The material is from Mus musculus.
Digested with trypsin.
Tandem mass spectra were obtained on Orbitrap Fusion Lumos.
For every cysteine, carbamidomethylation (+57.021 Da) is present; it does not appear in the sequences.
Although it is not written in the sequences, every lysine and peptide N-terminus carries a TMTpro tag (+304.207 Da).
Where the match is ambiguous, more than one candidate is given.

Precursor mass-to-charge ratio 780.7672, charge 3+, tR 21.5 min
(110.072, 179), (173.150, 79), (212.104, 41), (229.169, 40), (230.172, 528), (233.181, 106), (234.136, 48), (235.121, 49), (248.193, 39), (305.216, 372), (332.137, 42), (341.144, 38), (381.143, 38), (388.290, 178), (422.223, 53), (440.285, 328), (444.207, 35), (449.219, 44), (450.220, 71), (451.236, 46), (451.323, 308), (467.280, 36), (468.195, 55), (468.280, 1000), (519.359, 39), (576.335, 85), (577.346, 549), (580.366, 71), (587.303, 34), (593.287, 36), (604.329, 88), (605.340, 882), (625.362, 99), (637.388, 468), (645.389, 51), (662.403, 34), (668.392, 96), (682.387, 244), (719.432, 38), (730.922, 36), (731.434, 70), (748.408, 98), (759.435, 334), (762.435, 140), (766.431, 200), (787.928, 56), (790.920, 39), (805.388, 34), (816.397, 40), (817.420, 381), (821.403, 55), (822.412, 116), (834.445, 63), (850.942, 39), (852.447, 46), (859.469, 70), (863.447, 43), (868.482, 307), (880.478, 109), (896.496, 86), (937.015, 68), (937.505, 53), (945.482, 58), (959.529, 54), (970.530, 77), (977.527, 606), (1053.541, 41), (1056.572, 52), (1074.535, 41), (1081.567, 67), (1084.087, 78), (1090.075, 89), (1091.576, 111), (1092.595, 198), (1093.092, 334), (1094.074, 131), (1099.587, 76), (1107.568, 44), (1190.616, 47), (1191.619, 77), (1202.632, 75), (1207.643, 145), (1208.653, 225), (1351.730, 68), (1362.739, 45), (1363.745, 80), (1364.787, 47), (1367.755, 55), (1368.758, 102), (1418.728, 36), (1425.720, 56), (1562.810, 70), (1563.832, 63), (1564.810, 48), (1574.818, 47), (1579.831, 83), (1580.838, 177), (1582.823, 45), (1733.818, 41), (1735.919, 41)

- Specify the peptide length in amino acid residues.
  12 amino acid residues.

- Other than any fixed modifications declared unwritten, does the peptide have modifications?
  No, none.

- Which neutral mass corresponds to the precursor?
  By the relation M = (m/z − 1.00728) × 3, M is 2339.280 Da.

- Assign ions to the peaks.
  451.323 y1 +K; 580.366 y2 +E; 637.388 y3 +G; 766.431 y4 +E; 880.478 y5 +N; 977.527 y6 +P; 1091.576 y7 +N; 762.435 y8²⁺ +K; 1735.919 y10 +PD; 868.482 y10²⁺; 937.015 y11²⁺ +H; 468.280 b1 +Y; 605.340 b2 +H; 817.420 b4 +PD; 625.362 b5²⁺ +K; 1363.745 b6 +N; 682.387 b6²⁺; 730.922 b7²⁺ +P; 787.928 b8²⁺ +N; 852.447 b9²⁺ +E; 945.482 b11²⁺ +GE; 748.408 y4-H2O; 863.447 y5-NH3; 959.529 y6-H2O; 1074.535 y7-NH3; 859.469 y10-H2O²⁺; 440.285 a1; 577.346 a2; 212.104 int NP; 235.121 int HP; 645.389 int PDK; 759.435 int PDKN; 970.530 int PDKNPN; 110.072 immonium H; 305.216 cleaved tag

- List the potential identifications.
  1. YHPDKNPNEGEK (prob. 99%)